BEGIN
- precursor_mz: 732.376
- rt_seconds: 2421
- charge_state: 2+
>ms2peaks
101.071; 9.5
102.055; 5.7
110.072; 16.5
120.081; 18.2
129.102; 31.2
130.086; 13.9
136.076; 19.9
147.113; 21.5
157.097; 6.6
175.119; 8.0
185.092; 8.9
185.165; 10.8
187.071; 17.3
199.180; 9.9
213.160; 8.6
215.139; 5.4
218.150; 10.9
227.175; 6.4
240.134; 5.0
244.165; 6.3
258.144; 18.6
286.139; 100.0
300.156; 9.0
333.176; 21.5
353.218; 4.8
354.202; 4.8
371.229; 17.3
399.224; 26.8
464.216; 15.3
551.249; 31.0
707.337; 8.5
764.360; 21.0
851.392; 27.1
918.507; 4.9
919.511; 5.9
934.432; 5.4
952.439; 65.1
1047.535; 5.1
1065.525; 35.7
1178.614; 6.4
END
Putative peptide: ADVIITSGGVSMGEK
Assignment confidence: 99%
Runners-up: n/a
Modified residues: none
Molecular formula: C61H106N16O23S
Theoretical neutral mass: 1462.7337 Da
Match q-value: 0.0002
Observed mass: 1462.737 Da
Fragment matches: imm. E 102.055 | y1-H2O 129.102 | y1-NH3 130.086 | y1 147.113 | internal GV 157.097 | internal VI-CO 185.165 | b2 187.071 | internal II-CO 199.180 | internal VI 213.160 | internal IT 215.139 | internal II 227.175 | a3 258.144 | b3 286.139 | y3 333.176 | a4 371.229 | b4 399.224 | y4 464.216 | y5 551.249 | y7 707.337 | y8 764.360 | y9 851.392 | y10-H2O 934.432 | y10 952.439 | y11 1065.525 | y12 1178.614

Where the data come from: The specimen is from Homo sapiens. Conditions of this sample: material: cells; health: clear cell renal cell carcinoma; treatment: anti-PAX8 pull-down. Cleavage enzyme: trypsin. How were the spectra acquired? On Q Exactive, using HCD.